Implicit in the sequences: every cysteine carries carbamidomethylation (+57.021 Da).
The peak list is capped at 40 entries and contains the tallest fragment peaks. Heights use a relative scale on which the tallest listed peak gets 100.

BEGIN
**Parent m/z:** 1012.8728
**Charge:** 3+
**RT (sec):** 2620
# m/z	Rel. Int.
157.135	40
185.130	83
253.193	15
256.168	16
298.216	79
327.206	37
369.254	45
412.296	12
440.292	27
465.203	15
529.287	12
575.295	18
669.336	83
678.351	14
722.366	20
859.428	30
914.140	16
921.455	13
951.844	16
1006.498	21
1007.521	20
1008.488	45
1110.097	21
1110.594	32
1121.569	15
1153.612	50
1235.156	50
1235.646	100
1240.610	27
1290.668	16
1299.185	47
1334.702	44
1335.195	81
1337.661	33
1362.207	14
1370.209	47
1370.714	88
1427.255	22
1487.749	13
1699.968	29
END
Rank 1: ALIAAQYSGAQVRVLSAPPHFHFGQTNR (90%)
Chemical formula: C137H210N42O37
Calculated monoisotopic mass: 3035.5842 Da
Matched intensity: 70%
Bond coverage: 12 of 27
Protein: Elongation factor 1-gamma (EEF1G, P26641)
Location: 18-45
Taxon: Homo sapiens
Peak labels: 575.295: y5 | 722.366: y6 +F | 859.428: y7 +H | 1006.498: y8 +F | 1240.610: y10 +PH | 1337.661: y11 +P | 669.336: y11++ | 1110.097: y20++ | 1153.612: y21++ +S | 1299.185: y23++ +QY | 1334.702: y24++ +A | 1370.209: y25++ +A | 185.130: b2 +AL | 298.216: b3 +I | 369.254: b4 +A | 440.292: b5 +A | 1699.968: b17 | 1290.668: y23-NH3++ | 157.135: a2 | 412.296: a5 | 256.168: internal IAA | 1110.594: y20++ isotope | 1335.195: y24++ isotope | 1370.714: y25++ isotope

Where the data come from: The sample was obtained from Homo sapiens. Digestion enzyme: trypsin. How were the ions fragmented? By HCD.